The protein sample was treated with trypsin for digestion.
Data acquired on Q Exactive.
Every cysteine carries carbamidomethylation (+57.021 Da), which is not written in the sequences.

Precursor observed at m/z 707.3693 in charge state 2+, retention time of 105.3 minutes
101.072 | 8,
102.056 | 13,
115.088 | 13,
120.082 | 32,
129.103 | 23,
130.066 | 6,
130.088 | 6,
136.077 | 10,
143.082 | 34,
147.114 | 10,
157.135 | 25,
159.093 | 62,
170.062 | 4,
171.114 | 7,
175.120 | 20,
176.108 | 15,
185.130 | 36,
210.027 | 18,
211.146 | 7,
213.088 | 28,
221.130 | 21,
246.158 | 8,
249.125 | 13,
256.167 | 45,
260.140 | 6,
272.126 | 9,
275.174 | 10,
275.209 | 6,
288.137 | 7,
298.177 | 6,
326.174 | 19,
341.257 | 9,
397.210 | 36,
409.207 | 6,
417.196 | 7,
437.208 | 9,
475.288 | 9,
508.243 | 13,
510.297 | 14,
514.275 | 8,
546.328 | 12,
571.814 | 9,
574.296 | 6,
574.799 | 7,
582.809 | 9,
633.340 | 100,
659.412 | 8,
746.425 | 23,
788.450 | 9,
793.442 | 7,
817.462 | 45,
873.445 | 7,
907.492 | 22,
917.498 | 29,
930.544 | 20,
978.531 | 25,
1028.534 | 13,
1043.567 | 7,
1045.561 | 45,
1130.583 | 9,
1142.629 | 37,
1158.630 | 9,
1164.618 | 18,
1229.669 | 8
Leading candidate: AAEPDIAIPVFDR, 99%
Modifications: none; Mass error: -4.2 ppm; Explained intensity: 38%; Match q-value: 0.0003; Stretches of unproven order: P4-D5, P9-D12
Explained peaks:
y5 633.340
y7 817.462
y10 1142.629
int(PDIA) 397.210
b2 143.082
immonium F 120.082
y6 746.425
y1 175.120
y8 930.544
int(PDI) 326.174
int(PDIAI) 510.297
a2 115.088
immonium E 102.056
y10++ 571.814
b3 272.126
Likely co-fragmented peptide: LAAIQEELASLGAK/2 at m/z 707.40, with y1 147.114, b2 185.130, b3 256.167, y3 275.174, y5 475.288, y6 546.328, y7 659.412, y9 917.498, y10 1045.561